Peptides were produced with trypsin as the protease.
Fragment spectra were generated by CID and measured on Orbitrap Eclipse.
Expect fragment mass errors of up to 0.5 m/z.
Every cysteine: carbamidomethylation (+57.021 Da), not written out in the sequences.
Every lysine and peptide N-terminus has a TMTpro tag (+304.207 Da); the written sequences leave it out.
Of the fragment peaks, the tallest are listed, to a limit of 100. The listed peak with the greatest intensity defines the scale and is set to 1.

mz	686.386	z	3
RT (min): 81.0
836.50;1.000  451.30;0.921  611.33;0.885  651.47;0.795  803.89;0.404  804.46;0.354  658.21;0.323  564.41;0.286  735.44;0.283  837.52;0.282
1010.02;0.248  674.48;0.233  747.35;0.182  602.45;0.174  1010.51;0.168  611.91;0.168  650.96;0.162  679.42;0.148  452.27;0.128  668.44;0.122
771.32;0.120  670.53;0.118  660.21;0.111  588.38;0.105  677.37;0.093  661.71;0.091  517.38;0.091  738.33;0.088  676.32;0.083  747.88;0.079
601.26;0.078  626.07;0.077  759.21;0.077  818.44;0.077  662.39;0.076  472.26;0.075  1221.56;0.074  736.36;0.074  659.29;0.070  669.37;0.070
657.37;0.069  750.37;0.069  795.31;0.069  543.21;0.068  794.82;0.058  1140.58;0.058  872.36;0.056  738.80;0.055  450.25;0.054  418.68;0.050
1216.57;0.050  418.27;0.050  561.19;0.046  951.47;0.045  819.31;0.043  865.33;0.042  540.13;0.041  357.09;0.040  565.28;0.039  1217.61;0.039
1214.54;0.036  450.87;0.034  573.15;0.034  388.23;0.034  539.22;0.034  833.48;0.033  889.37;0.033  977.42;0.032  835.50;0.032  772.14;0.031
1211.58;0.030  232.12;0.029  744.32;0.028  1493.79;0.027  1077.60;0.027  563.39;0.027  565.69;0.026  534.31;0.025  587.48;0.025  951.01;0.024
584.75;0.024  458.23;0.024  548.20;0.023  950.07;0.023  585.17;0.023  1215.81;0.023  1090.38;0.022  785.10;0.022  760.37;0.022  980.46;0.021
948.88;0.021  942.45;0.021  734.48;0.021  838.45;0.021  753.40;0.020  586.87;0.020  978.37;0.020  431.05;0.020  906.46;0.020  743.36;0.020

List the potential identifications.
LVAFTPGSDDADLK - 99%

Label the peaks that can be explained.
b1 418.27
y1 451.30
y1+i 452.27
b2 517.38
y7²⁺ 534.31
y2 564.41
y2+i 565.28
b3 588.38
y9-H2O²⁺ 602.45
y9²⁺ 611.33
y10²⁺ 661.71
y3 679.42
b4 or y11²⁺ 735.44
b12-H2O²⁺ 738.33
b12²⁺ 747.35
y4 750.37
y12²⁺ 771.32
b13²⁺ 803.89
b5 836.50
b5+i 837.52
y6 980.46
b8 1077.60
y9 1221.56
b12 1493.79

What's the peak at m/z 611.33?
It is y9²⁺ at m/z 611.33: the last 9 residues (PGSDDADLK), charge 2+.